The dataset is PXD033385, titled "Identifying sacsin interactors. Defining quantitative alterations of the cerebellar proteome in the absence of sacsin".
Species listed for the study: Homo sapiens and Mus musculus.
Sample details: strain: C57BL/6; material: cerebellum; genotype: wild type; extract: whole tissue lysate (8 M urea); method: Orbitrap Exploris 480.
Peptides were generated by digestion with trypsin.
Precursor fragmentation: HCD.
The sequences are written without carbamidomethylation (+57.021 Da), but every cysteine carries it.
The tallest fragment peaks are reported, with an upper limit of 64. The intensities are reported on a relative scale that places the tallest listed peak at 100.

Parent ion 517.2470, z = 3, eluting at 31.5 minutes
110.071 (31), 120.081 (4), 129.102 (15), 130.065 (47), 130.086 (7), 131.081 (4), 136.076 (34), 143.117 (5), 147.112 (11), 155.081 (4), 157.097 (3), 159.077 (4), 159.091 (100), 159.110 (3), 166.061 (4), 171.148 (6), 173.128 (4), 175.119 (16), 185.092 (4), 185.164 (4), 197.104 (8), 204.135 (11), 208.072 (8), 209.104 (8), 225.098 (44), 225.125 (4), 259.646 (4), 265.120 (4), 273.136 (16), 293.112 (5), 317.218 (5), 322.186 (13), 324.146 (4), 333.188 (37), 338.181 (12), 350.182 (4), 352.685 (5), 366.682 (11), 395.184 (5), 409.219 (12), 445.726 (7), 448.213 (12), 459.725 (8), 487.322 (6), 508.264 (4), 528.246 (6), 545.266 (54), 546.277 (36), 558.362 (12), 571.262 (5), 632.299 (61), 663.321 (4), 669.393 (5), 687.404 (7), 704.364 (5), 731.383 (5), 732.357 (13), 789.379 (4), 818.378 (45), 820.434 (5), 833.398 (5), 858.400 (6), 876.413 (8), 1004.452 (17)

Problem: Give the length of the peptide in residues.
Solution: Length: 13 residues.

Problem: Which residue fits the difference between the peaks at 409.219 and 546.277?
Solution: A difference of 137.058 is observed; it matches histidine (H), residue mass 137.059.

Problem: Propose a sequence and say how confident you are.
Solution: SHIAHWWSPDGTR (99%)

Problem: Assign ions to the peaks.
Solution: W immonium (159.091); y6 (632.299); y5 (545.266); y7 (818.378); b2 (225.098); y3 (333.188); b5 (546.277); H immonium (110.071); y8 (1004.452); y5++ (273.136); y1 (175.119); b6 (732.357); int. HIA (322.186); b4 (409.219); y4 (448.213); b3 (338.181); b6++ (366.682); int. AH (209.104); b7++ (459.725); a2 (197.104); int. AHW (395.184); a6 (704.364); y9++ (571.262); int. GT-CO (131.081); int. GT (159.077); y11++ (663.321); int. SP (185.092); int. HW (324.146); int. IAHW (508.264); int. SP-CO (157.097)

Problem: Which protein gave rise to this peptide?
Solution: A-type potassium channel modulatory protein DPP6 (Dpp6, Q9Z218, Mus musculus), residues 239 to 251.

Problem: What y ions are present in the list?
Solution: y1, y3, y4, y5, y6, y7, y8, y9 and y11.

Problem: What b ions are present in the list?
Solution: b2, b3, b4, b5, b6 and b7.